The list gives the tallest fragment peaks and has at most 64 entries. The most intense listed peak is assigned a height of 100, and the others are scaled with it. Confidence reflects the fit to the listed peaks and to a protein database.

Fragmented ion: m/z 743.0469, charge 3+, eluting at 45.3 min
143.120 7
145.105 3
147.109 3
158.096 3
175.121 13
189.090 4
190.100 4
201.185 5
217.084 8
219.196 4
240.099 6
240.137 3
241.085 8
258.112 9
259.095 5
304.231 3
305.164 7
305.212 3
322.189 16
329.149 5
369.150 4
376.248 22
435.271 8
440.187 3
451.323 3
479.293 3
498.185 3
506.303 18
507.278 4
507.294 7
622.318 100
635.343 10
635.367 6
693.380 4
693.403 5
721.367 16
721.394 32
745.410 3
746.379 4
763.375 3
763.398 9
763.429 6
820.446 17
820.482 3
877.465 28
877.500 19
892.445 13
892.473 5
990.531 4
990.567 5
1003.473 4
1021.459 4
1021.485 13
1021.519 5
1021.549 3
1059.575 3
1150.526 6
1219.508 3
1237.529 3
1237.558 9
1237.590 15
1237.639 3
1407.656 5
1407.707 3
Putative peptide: [+304.2054]-AMDVVGISEEEQEAIFR
How sure: 99%
Monoisotopic mass: 2226.1145 Da
Precursor mass error: +2.0 ppm
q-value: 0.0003
Precursor neutral mass: 2226.119 Da
Residues the ladder does not order: none
Peak identities: y1+ = 175.12; y2+ = 322.19; y3+ = 435.27; y4+ = 506.30; y5+ = 635.34; y6+ = 763.40; y7+ = 892.45; y8+ = 1021.49; y9+ = 1150.53; y10+ = 1237.56; y12+ = 1407.66; b1+ = 376.25; b2+ = 507.29; b3+ = 622.32; b4+ = 721.39; b5+ = 820.45; b6+ = 877.47; b7+ = 990.57; y2-NH3+ = 305.16; y6-H2O+ = 745.41; y6-NH3+ = 746.38; y8-H2O+ = 1003.47; b8-H2O+ = 1059.58; a2+ = 479.29; a4+ = 693.38; cleaved tag = 305.21

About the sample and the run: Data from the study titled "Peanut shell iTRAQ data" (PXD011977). The sample was prepared from Arachis hypogaea. Recorded for this sample: run type: fraction series; material: shell; extract: high-pH reversed-phase peptide fraction; itraq channels: mixed treatment conditions. Proteolysis: trypsin. The spectra were recorded on TripleTOF 5600.